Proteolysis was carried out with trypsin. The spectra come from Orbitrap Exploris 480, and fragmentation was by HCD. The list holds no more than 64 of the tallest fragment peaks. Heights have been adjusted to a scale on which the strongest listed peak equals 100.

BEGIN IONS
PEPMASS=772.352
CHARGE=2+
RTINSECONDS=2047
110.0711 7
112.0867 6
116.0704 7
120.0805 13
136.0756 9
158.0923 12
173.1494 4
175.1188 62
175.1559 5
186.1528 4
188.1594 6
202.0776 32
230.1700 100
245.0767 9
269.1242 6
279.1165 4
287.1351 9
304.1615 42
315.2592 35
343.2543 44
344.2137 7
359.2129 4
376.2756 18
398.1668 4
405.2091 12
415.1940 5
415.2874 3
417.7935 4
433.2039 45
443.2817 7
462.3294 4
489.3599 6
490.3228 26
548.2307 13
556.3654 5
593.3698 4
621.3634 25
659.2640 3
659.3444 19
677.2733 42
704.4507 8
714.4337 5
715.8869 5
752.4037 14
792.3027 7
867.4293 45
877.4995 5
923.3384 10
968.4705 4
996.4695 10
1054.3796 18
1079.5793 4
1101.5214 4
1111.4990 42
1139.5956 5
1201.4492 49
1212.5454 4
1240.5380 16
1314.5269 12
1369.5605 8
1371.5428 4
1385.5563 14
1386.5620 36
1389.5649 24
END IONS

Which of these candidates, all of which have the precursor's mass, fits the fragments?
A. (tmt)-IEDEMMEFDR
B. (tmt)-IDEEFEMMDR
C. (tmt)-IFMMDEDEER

C

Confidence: almost certain
Annotated peaks:
| m/z | ion |
|---|---|
| 112.0867 | imm(R-NH3) |
| 120.0805 | imm(F) |
| 158.0923 | y1-NH3 |
| 175.1188 | y1 |
| 230.1700 | cleaved tag |
| 245.0767 | internal-DE |
| 279.1165 | internal-FM |
| 287.1351 | y2-NH3 |
| 304.1615 | y2 |
| 315.2592 | a1 |
| 343.2543 | b1 |
| 415.1940 | y3-H2O |
| 433.2039 | y3 |
| 462.3294 | a2 |
| 490.3228 | b2 |
| 548.2307 | y4 |
| 593.3698 | a3 |
| 621.3634 | b3 |
| 659.2640 | y5-H2O |
| 677.2733 | y5 |
| 752.4037 | b4 |
| 792.3027 | y6 |
| 867.4293 | b5 |
| 923.3384 | y7 |
| 996.4695 | b6 |
| 1054.3796 | y8 |
| 1111.4990 | b7 |
| 1201.4492 | y9 |
| 1212.5454 | a8 |
| 1240.5380 | b8 |